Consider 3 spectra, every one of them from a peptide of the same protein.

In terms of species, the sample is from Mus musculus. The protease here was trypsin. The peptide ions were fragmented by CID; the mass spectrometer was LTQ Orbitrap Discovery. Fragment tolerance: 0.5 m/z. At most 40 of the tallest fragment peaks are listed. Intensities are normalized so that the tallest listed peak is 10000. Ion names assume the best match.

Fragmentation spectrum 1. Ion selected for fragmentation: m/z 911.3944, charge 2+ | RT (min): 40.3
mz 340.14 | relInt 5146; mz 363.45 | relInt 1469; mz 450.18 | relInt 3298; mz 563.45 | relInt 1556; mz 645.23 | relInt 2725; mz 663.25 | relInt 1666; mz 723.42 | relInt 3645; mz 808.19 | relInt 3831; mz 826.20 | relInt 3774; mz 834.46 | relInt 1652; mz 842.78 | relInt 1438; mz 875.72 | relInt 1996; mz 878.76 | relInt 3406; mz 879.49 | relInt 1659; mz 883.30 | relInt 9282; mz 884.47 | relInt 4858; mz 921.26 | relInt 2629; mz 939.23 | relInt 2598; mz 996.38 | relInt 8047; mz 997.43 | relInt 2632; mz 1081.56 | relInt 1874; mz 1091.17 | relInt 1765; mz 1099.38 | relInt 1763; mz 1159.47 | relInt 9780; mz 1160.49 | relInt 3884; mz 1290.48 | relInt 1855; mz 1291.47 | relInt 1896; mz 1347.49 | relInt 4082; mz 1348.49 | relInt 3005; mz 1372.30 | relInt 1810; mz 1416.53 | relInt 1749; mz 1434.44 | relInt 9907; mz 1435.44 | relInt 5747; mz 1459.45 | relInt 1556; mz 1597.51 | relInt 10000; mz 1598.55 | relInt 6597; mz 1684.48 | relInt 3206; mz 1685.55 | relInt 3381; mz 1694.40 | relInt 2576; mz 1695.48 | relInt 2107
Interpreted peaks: 450.18 y4; 723.42 y6 +C[+57.0215]L; 883.30 y7 +C[+57.0215]; 996.38 y8 +L; 1159.47 y9 +Y; 1290.48 y10 +M; 1347.49 y11 +G; 1434.44 y12 +S; 1597.51 y13 +Y; 1684.48 y14 +S; 842.78 y14^2; 663.25 b6; 826.20 b7 +Y; 939.23 b8 +L; 1099.38 b9 +C[+57.0215]; 1459.45 b12 +C[+57.0215]LS; 1416.53 y12-H2O; 645.23 b6-H2O; 808.19 b7-H2O; 921.26 b8-H2O; 884.47 y7 iso1; 997.43 y8 iso1; 1160.49 y9 iso1; 1291.47 y10 iso1; 1348.49 y11 iso1; 1435.44 y12 iso1; 1598.55 y13 iso1; 1685.55 y14 iso1
Top hit: HSYSGMYLC[+57.0215]C[+57.0215]LSTSR, near certain, 99%

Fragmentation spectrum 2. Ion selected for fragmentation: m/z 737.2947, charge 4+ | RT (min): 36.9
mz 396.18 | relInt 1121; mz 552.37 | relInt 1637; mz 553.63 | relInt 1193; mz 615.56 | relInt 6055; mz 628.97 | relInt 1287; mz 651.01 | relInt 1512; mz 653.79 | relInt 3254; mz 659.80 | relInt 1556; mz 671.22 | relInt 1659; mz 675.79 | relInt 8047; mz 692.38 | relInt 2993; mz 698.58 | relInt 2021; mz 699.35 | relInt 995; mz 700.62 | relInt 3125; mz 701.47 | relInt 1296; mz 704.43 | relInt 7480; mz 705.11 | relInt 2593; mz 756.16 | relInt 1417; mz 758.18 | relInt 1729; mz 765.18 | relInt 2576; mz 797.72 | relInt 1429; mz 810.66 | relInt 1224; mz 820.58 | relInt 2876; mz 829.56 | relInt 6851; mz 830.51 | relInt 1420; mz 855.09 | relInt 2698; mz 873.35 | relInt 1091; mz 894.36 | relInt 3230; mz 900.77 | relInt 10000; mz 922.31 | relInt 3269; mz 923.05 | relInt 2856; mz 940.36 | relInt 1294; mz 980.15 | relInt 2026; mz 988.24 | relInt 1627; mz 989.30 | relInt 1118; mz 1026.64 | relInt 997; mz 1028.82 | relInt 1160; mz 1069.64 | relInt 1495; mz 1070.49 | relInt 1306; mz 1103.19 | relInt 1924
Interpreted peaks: 651.01 y10^2; 829.56 y13^2 +EEV; 894.36 y14^2 +E; 922.31 y15^2 +G; 615.56 y15^3; 980.15 y16^2 +D; 653.79 y16^3; 900.77 y22^3; 628.97 b5; 758.18 b6 +E; 873.35 b7 +D; 988.24 b8 +D; 1103.19 b9 +D; 1069.64 b18^2; 552.37 y4 or b9^2; 700.62 y11^2 or b12-H2O^2; 765.18 y12^2 or b13-H2O^2; 989.30 b8 iso1
Top hit: SC[+57.0215]HDEEDDDGEEEVKSFEEKEM[+15.9949]EK, near certain, 99%

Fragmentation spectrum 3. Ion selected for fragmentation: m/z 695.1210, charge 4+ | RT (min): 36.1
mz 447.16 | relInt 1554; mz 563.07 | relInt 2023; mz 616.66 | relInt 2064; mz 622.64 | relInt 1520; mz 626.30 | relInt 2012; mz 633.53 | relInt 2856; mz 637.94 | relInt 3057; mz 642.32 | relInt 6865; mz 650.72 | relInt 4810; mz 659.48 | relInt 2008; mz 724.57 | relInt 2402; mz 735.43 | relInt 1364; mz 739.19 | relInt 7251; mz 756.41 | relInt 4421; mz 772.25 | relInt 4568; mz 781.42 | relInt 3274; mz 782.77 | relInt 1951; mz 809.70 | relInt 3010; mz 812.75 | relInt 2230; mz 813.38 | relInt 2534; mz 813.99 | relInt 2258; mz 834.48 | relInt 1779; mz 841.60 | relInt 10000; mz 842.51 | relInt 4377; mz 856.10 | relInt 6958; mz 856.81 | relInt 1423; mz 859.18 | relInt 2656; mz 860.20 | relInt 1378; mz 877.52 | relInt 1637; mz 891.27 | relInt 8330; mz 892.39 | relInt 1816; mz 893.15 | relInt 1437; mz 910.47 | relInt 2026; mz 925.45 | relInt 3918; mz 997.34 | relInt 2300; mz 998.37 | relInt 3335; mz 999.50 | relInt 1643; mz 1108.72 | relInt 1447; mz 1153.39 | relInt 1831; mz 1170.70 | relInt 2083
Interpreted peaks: 724.57 y6; 781.42 y7 +G; 910.47 y8 +E; 997.34 y9 +S; 1153.39 y11 +GV; 739.19 y20^3; 772.25 y21^3 +V; 856.10 y23^3 +NH; 756.41 b13^2; 813.38 b14^2 +L; 841.60 b15^2 +G; 891.27 b16^2 +V; 1170.70 b22^2; 447.16 b4-NH3; 925.45 b17-H2O^2; 626.30 b11^2 or y17-H2O^3
Top hit: LVNHVSSM[+15.9949]RPNIFLGVSEGSAQYKK, near certain, 98%

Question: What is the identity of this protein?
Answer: Ryanodine receptor 2 (Ryr2, E9Q401).